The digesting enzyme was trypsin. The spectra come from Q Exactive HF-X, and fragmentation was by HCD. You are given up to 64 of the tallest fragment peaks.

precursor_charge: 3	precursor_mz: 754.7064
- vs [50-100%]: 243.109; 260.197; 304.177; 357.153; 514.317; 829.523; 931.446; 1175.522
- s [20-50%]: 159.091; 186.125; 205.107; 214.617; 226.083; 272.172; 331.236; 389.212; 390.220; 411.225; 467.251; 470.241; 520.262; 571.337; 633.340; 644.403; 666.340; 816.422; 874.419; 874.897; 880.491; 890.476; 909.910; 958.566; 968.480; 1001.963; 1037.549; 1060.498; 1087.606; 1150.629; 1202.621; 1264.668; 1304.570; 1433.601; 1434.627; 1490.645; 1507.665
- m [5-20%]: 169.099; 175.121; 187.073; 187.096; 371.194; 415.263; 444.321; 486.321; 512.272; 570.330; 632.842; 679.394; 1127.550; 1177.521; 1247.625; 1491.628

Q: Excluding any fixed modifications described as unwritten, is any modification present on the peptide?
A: No, nothing to report.

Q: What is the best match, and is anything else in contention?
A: RFPLGMNDEDEEGKEALAIK (prob. 99%)

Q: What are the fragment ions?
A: 186.125 (internal GK), 187.073 (internal EG), 260.197 (y2), 304.177 (b2), 331.236 (y3), 415.263 (y8^2+), 444.321 (y4), 486.321 (a4), 514.317 (b4), 571.337 (b5), 644.403 (y6), 666.340 (y12^2+), 816.422 (b7), 829.523 (y8), 874.897 (y16^2+), 909.910 (b16^2+), 931.446 (b8), 958.566 (y9), 1001.963 (b18^2+), 1060.498 (b9), 1087.606 (y10), 1175.522 (b10), 1202.621 (y11), 1304.570 (b11), 1433.601 (b12), 1490.645 (b13)
Likely interfering peptide: NQNLFKELMNQK (2+), giving 243.109 (b2), 357.153 (b3), 470.241 (b4), 520.262 (y4), 633.340 (y5), 890.476 (y7), 1037.549 (y8), 1150.629 (y9)